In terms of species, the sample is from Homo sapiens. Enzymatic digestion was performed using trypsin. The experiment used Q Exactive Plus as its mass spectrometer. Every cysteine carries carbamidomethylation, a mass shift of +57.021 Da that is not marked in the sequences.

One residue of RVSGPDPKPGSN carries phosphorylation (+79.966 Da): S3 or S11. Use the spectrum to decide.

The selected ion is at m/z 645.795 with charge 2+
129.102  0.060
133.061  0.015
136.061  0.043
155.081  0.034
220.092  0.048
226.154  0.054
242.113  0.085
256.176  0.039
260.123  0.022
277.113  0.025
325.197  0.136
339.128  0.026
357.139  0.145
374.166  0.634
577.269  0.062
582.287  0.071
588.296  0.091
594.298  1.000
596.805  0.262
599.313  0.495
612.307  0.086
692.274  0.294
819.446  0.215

RVS(ph)GPDPKPGSN, with S3 as the site. Checked against y4+ at 374.166, y6+ at 599.313 and b6+ at 692.274: S3 fits, no fit for S11.

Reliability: 99%
Annotated peaks:
133.06,y1+
155.08,internal GP
220.09,y2+
226.15,internal PK
242.11,internal PGS
256.18,b2+
277.11,y3+
325.20,b3-H3PO4+
357.14,y4-NH3+
374.17,y4+
582.29,y6-NH3+
594.30,b6-H3PO4+
596.81,parent-H3PO4++
599.31,y6+
692.27,b6+
819.45,b8-H3PO4+